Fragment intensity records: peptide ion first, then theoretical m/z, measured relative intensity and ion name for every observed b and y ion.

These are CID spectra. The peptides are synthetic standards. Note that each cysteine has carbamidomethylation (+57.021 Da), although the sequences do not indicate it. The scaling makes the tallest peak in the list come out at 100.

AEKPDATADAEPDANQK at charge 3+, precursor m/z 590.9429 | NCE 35
201.087	2	b2
329.182	4	b3
336.669	52	y6++
389.214	3	y3
392.695	4	b8++
401.190	3	y7++
436.709	3	y8++
450.209	9	b9++
460.251	3	y4
485.727	18	b10++
494.223	3	y9++
529.741	2	y10++
541.262	27	b5
550.249	95	b11++
575.278	4	y5
612.299	2	b6
656.289	2	b13++
672.331	100	y6
673.297	33	y13++
691.807	2	b14++
713.346	3	b7
721.823	2	y14++
748.829	1	b15++
784.384	5	b8
785.871	3	y15++
801.374	13	y7
812.858	5	b16++
872.411	3	y8
899.411	6	b9
970.448	5	b10
987.438	2	y9
1099.490	16	b11